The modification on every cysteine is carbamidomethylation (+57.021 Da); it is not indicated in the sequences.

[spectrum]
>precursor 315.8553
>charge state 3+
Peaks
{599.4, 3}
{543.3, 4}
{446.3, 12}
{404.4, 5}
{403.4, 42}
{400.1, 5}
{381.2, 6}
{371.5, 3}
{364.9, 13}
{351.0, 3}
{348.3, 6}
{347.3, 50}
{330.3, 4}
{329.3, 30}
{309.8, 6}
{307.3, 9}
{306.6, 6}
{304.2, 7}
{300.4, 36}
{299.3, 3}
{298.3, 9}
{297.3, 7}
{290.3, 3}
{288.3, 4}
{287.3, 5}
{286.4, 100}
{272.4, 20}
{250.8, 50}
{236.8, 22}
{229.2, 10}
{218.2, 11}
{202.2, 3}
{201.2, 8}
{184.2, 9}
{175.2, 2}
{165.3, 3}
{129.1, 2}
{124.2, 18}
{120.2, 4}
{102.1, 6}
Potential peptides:
* FRVPVEAK (prob. 0.99)
Modifications: none; Theoretical neutral mass: 944.5444 Da; Mass error: -0.3 ppm; Share of listed intensity explained: 53%; Bond coverage: 5 of 7; Residues the ladder does not order: F1-R2, A7-K8
Annotated peaks:
* 218.2 = y2
* 347.3 = y3
* 446.3 = y4
* 543.3 = y5
* 272.4 = y5++
* 304.2 = b2
* 403.4 = b3
* 250.8 = b4++
* 599.4 = b5
* 300.4 = b5++
* 364.9 = b6++
* 129.1 = y1-H2O
* 201.2 = y2-NH3
* 329.3 = y3-H2O
* 404.4 = b3 13C

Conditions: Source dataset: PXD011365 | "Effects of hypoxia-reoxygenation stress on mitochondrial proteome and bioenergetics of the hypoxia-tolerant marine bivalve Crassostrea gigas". Derived from Magallana gigas. Conditions of this sample: material: gill mitochondria; extract: phosphoprotein-enriched mitochondrial proteins. The protease used was trypsin. Fragment tolerance: 0.5 m/z.